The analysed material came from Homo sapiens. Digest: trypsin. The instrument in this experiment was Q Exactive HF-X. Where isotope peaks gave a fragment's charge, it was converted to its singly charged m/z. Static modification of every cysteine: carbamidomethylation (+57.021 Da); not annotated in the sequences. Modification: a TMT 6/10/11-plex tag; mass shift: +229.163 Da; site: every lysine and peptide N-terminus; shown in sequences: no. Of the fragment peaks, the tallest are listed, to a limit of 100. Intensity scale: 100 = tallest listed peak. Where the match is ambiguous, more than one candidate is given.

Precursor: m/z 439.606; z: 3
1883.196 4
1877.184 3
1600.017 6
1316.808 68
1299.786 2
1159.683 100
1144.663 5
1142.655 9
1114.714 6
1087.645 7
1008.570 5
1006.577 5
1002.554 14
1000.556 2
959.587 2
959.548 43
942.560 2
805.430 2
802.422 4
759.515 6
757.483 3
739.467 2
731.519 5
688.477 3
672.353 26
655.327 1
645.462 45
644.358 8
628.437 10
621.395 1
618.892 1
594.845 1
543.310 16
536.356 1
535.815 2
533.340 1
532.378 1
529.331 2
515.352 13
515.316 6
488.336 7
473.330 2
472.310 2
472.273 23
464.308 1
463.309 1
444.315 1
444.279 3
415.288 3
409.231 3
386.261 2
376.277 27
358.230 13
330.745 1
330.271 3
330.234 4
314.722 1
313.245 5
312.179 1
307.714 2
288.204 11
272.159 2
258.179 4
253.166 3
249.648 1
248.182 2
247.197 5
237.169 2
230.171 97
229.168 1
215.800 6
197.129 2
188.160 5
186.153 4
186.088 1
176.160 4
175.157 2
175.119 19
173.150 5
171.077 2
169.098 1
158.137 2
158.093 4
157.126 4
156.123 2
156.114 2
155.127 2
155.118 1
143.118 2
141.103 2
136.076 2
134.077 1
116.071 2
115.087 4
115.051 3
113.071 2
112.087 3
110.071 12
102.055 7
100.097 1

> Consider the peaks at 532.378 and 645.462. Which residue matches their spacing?
They sit 113.084 apart, and that matches leucine or isoleucine (L/I) (residue mass 113.084).

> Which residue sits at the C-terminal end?
Lysine (K)

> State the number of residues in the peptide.
A total of 7 residues.

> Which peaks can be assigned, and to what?
376.28 [y1 +K] | 532.38 [y2 +R] | 645.46 [y3 +L] | 959.59 [y6 +NAE] | 358.23 [b1 +Q] | 472.27 [b2 +N] | 543.31 [b3 +A] | 672.35 [b4 +E] | 515.35 [y2-NH3] | 258.18 [y2-NH3++] | 628.44 [y3-NH3] | 314.72 [y3-NH3++] | 757.48 [y4-NH3] | 942.56 [y6-NH3] | 655.33 [b4-NH3] | 330.23 [a1] | 444.28 [a2] | 515.32 [a3] | 644.36 [a4] | 1316.81 [parent] | 102.06 [imm E] | 112.09 [imm R-NH3] | 230.17 [whole tag]

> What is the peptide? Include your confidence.
QNAELRK, almost certain

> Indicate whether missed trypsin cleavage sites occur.
1 missed, following R6.

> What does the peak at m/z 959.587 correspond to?
It is y6 at m/z 959.587: the last 6 residues (NAELRK), charge 1+.

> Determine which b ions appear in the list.
b1, b2, b3 and b4.

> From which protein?
Rho-associated protein kinase 2 (ROCK2, O75116), residues 844 to 850.